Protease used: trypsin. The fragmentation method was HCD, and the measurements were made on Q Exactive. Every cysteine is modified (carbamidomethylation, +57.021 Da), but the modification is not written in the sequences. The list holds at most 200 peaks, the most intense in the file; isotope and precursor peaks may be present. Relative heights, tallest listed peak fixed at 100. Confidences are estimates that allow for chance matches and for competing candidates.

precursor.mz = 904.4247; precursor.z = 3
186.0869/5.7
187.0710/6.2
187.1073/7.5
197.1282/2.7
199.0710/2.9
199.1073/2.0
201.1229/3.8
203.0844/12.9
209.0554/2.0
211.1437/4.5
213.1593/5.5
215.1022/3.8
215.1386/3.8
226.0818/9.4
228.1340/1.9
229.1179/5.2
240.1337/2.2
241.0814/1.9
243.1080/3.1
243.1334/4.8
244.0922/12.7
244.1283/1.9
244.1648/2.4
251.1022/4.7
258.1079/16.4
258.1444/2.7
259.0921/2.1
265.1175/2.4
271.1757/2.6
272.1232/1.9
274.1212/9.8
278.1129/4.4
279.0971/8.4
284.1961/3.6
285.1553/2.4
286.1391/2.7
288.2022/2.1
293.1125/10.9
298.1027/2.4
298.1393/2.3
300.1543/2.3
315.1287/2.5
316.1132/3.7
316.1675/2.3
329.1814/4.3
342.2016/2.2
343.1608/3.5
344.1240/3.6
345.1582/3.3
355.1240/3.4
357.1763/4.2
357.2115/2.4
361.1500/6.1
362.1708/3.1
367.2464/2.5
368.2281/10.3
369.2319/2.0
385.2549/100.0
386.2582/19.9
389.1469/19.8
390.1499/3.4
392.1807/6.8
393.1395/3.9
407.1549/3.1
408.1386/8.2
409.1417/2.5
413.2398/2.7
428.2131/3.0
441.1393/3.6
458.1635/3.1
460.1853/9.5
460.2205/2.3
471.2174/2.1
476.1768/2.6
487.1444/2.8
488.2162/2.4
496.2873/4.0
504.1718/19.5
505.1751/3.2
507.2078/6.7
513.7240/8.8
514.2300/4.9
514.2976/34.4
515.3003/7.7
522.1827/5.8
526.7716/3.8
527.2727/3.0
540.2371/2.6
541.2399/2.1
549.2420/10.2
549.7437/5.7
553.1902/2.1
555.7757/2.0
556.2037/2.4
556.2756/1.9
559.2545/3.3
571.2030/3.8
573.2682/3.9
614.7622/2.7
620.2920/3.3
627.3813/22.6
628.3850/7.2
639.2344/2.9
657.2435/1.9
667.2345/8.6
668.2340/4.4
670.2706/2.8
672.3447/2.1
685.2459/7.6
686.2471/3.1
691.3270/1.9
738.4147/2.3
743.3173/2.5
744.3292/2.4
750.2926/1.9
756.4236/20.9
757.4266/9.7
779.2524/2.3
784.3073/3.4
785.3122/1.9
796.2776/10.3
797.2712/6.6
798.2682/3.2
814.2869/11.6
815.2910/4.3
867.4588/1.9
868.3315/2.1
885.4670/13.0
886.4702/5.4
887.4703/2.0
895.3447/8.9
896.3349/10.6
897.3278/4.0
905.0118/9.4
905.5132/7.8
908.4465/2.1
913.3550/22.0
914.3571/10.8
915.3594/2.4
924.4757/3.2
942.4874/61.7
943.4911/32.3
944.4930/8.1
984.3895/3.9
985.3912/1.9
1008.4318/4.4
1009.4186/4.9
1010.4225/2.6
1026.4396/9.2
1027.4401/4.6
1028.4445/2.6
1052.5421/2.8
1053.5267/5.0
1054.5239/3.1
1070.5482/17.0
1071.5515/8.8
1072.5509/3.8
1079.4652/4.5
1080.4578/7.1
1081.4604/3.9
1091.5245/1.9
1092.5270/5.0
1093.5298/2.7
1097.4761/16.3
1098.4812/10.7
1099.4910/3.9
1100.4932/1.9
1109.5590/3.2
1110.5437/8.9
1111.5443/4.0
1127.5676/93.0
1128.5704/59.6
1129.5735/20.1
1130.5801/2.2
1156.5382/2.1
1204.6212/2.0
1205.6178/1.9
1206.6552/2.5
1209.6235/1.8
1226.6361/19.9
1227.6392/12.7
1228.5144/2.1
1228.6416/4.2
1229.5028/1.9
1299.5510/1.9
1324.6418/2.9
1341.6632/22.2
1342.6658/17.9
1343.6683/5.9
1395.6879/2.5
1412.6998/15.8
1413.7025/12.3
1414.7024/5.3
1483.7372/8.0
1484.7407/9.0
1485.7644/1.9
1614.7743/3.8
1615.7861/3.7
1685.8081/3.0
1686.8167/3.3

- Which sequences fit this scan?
  - ENYDYEVIAMAADVGQGEELEPLR (prob. 0.99)

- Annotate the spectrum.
  288.2022 → y2
385.2549 → y3
514.2976 → y4
627.3813 → y5
756.4236 → y6
885.4670 → y7
942.4874 → y8
1070.5482 → y9
1127.5676 → y10
1226.6361 → y11
1341.6632 → y12
1412.6998 → y13
1483.7372 → y14
1614.7743 → y15
1685.8081 → y16
244.0922 → b2
407.1549 → b3
522.1827 → b4
685.2459 → b5
814.2869 → b6
913.3550 → b7
1026.4396 → b8
1097.4761 → b9
1228.5144 → b10
1299.5510 → b11
271.1757 → y2-NH3
367.2464 → y3-H2O
368.2281 → y3-NH3
496.2873 → y4-H2O
738.4147 → y6-H2O
867.4588 → y7-H2O
924.4757 → y8-H2O
1052.5421 → y9-H2O
1053.5267 → y9-NH3
526.7716 → y9-H2O++
1109.5590 → y10-H2O
1110.5437 → y10-NH3
555.7757 → y10-NH3++
1324.6418 → y12-NH3
226.0818 → b2-H2O
389.1469 → b3-H2O
504.1718 → b4-H2O
667.2345 → b5-H2O
796.2776 → b6-H2O
895.3447 → b7-H2O
896.3349 → b7-NH3
1008.4318 → b8-H2O
1009.4186 → b8-NH3
1079.4652 → b9-H2O
1080.4578 → b9-NH3
186.0869 → GQ internal
187.0710 → AD internal
187.1073 → DV-CO internal
201.1229 → EV-CO internal
203.0844 → AM internal
211.1437 → PL internal
213.1593 → VI internal
215.1022 → DV internal
215.1386 → EL-CO internal
229.1179 → EV internal
241.0814 → EE-H2O internal
243.1080 → GQG internal
243.1334 → EL internal
251.1022 → YD-CO internal
258.1079 → AAD internal
259.0921 → EE internal
265.1175 → YE-CO internal
272.1232 → DVG internal
274.1212 → AMA internal
278.1129 → NY internal
279.0971 → YD internal
284.1961 → VIA internal
285.1553 → VGQ internal
286.1391 → ADV internal
293.1125 → YE internal
298.1027 → GEE-H2O internal
315.1287 → QGE internal
316.1132 → GEE internal
316.1675 → IAM internal
342.2016 → EVI internal
343.1608 → ADVG internal
345.1582 → AMAA internal
357.1763 → AADV internal
392.1807 → YEV internal
393.1395 → NYD internal
408.1386 → DYE internal
413.2398 → EVIA internal
507.2078 → DYEV internal
556.2037 → NYDY internal
571.2030 → YDYE internal
369.2319 → y3-NH3 iso1
386.2582 → y3 iso1
390.1499 → b3-H2O iso1
409.1417 → DYE internal iso1
505.1751 → b4-H2O iso1
515.3003 → y4 iso1
527.2727 → y9-H2O++ iso1
556.2756 → y10-NH3++ iso1
628.3850 → y5 iso1
668.2340 → b5-H2O iso1
686.2471 → b5 iso1
757.4266 → y6 iso1
815.2910 → b6 iso1
886.4702 → y7 iso1
887.4703 → y7 iso2
914.3571 → b7 iso1
915.3594 → b7 iso2
943.4911 → y8 iso1
944.4930 → y8 iso2
1010.4225 → b8-NH3 iso1
1027.4401 → b8 iso1
1028.4445 → b8 iso2
1054.5239 → y9-NH3 iso1
1071.5515 → y9 iso1
1072.5509 → y9 iso2
1081.4604 → b9-NH3 iso1
1098.4812 → b9 iso1
1099.4910 → b9 iso2
1100.4932 → b9 iso3
1111.5443 → y10-NH3 iso1
1128.5704 → y10 iso1
1129.5735 → y10 iso2
1130.5801 → y10 iso3
1227.6392 → y11 iso1
1228.6416 → y11 iso2
1342.6658 → y12 iso1
1343.6683 → y12 iso2
1413.7025 → y13 iso1
1414.7024 → y13 iso2
1484.7407 → y14 iso1
1615.7861 → y15 iso1
1686.8167 → y16 iso1

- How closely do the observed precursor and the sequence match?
  Computed m/z 904.4217, giving +3.3 ppm error.

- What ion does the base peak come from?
  At m/z 385.2549: y3, corresponding to the last 3 residues (PLR), charge 1+.

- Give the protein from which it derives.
  Argininosuccinate synthase (argG, A3DBU1, Acetivibrio thermocellus), residues 26 to 49.

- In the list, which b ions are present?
  b2, b3, b4, b5, b6, b7, b8, b9, b10 and b11.